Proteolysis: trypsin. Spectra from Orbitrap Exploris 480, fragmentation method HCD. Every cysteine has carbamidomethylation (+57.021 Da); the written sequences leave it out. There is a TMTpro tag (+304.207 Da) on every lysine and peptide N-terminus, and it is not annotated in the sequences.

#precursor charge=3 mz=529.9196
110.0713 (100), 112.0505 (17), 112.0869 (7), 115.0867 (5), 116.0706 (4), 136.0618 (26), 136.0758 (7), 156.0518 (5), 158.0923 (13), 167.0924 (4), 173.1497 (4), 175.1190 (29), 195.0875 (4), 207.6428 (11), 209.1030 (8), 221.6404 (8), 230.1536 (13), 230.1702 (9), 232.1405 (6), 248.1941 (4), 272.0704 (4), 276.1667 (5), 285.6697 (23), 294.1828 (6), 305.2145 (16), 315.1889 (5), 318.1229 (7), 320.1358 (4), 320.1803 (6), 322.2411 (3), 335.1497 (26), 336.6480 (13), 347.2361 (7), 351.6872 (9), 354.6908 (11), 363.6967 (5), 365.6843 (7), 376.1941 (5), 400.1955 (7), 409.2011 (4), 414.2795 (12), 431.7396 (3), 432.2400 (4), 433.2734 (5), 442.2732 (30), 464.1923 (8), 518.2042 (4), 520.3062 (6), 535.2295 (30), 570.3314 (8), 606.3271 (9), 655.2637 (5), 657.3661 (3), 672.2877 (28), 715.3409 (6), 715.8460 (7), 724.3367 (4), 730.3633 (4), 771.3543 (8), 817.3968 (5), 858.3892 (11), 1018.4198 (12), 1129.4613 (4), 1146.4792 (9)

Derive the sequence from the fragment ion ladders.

The precursor, m/z 529.9196 with charge state 3+, has neutral mass 1586.737 Da.

From the C-terminus, the y series, with water plus one proton (19.018) as its origin:
y1 175.1190: +156.1012 = R
y2 335.1497: +160.0307 = C(+57.02)
y3 464.1923: +129.0426 = E
y4 535.2295: +71.0372 = A
y5 672.2877: +137.0582 = H
y6 771.3543: +99.0666 = V
y7 858.3892: +87.0349 = S
y8 1018.4198: +160.0306 = C(+57.02)
y9 1146.4792: +128.0594 = Q
Intact peptide (MH+) less the final y ion: 441.27 = H with the terminal +304.21

Reading the b ions from the N-terminus, with a proton (1.007) as the start:
b1 442.2732: +441.2659 = H with the terminal +304.21
b2 570.3314: +128.0582 = Q
b3 730.3633: +160.0319 = C(+57.02)
b4 817.3968: +87.0335 = S

The peptide HQCSVHAECR is the match, with a theoretical mass of 1586.737 Da.

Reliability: very high, 99%
Assignments: 110.0713 (immonium H), 442.2732 (b(1)), 535.2295 (y(4)), 175.1190 (y(1)), 672.2877 (y(5)), 335.1497 (y(2)), 285.6697 (b(2)²⁺), 305.2145 (cleaved tag), 158.0923 (y(1)-NH3), 336.6480 (y(5)²⁺), 1018.4198 (y(8)), 414.2795 (a(1)), 858.3892 (y(7)), 1146.4792 (y(9)), 570.3314 (b(2)), 221.6404 (b(1)²⁺), 209.1030 (int. HA), 464.1923 (y(3)), 771.3543 (y(6)), 318.1229 (y(2)-NH3), 112.0869 (immonium R-NH3), 400.1955 (b(4)-H2O²⁺), 365.6843 (b(3)²⁺), 655.2637 (y(5)-NH3), 817.3968 (b(4)), 1129.4613 (y(9)-NH3), 409.2011 (b(4)²⁺), 730.3633 (b(3)), 518.2042 (y(4)-NH3)